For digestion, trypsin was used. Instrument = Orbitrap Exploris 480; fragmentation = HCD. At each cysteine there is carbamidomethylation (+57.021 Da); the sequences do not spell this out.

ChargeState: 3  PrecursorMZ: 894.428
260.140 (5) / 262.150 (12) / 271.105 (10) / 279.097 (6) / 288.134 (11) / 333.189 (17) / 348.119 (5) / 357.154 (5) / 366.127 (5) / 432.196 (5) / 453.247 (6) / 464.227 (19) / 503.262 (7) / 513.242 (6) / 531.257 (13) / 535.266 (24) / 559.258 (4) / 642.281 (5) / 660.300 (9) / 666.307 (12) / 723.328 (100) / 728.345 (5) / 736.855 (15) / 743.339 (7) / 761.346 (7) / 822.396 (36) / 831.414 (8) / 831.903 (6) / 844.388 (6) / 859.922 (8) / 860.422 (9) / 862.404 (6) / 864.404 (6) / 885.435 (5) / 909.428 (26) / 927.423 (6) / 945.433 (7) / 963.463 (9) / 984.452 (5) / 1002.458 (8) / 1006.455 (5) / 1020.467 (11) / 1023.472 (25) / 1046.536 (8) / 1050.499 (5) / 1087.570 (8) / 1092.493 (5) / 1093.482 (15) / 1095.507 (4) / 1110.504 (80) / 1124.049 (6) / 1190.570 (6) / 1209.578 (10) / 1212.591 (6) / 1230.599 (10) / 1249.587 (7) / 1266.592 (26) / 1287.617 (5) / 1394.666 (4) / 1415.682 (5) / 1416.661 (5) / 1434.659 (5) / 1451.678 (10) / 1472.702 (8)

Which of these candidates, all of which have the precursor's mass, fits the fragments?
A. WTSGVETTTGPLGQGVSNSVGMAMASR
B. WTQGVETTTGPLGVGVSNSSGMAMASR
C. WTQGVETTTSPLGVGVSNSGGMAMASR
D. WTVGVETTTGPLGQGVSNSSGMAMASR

A, i.e. WTSGVETTTGPLGQGVSNSVGMAMASR. Matched b and y ions per candidate: 26 for A, 7 for B, 7 for C and 7 for D.

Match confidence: 99%
Peak assignments: 260.140 -> a2+; 262.150 -> y2+; 288.134 -> b2+; 333.189 -> y3+; 357.154 -> b3-H2O+; 453.247 -> internal PLGQG; 464.227 -> y4+; 503.262 -> a5+; 513.242 -> b5-H2O+; 531.257 -> b5+; 535.266 -> y5+; 642.281 -> b6-H2O+; 660.300 -> b6+; 666.307 -> y6+; 723.328 -> y7+; 743.339 -> b7-H2O+; 761.346 -> b7+; 822.396 -> y8+; 831.414 -> y17++; 844.388 -> b8-H2O+; 859.922 -> y18++; 860.422 -> y18++ M+1; 862.404 -> b8+; 909.428 -> y9+; 945.433 -> b9-H2O+; 1002.458 -> b10-H2O+; 1006.455 -> y10-NH3+; 1020.467 -> b10+; 1023.472 -> y10+; 1092.493 -> y11-H2O+; 1093.482 -> y11-NH3+; 1110.504 -> y11+; 1209.578 -> y12+; 1212.591 -> b12-H2O+; 1230.599 -> b12+; 1266.592 -> y13+; 1287.617 -> b13+; 1394.666 -> y14+; 1415.682 -> b14+; 1434.659 -> y15-NH3+; 1451.678 -> y15+; 1472.702 -> b15+